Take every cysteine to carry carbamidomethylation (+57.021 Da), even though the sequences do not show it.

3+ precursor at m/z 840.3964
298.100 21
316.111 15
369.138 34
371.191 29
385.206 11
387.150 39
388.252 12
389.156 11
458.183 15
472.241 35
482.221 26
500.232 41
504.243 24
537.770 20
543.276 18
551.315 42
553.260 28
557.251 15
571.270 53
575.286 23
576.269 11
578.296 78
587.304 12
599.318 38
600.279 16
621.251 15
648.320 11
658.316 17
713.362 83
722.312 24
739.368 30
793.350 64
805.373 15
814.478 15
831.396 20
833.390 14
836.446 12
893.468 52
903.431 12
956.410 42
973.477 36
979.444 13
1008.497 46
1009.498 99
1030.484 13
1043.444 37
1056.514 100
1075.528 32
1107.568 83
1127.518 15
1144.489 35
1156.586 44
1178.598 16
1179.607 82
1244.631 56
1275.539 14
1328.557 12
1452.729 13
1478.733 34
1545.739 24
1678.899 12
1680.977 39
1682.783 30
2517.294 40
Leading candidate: LPQM(ox)INPYTVAMTSYAM(ox)ANENK, 0.99
Modifications: oxidation on M4 and oxidation on M17; Bonds covered: 10 of 21; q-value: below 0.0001; Observed mass: 2518.167 Da; Residues the ladder does not order: L1-I5, P7-Y8, T9-A11, M17-A18, N19-K22
Assignments: 504.243 -> y4 | 599.318 -> b5 | 600.279 -> int PQM(ox)IN | 658.316 -> y6-CH4SO | 713.362 -> b6 | 722.312 -> y6 | 793.350 -> y7 | 956.410 -> y8 | 973.477 -> b8 | 979.444 -> y9-CH4SO | 1043.444 -> y9 | 1056.514 -> b9-H2O | 1144.489 -> y10 | 1244.631 -> b11 | 1275.539 -> y11 | 1328.557 -> y12-H2O | 1545.739 -> b14-H2O
Likely interfering peptide: EADALAVDGGEVYIAGK/2 at m/z 839.42, with 316.111 -> b3 | 387.150 -> b4 | 388.252 -> y4 | 500.232 -> b5 | 551.315 -> y5 | 571.270 -> b6 | 836.446 -> y8 | 893.468 -> y9 | 1008.497 -> y10 | 1107.568 -> y11 | 1127.518 -> b12 | 1178.598 -> y12

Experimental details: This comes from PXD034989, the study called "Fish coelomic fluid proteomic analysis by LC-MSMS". The peptides result from digestion with trypsin. What were the spectra measured on? timsTOF Pro.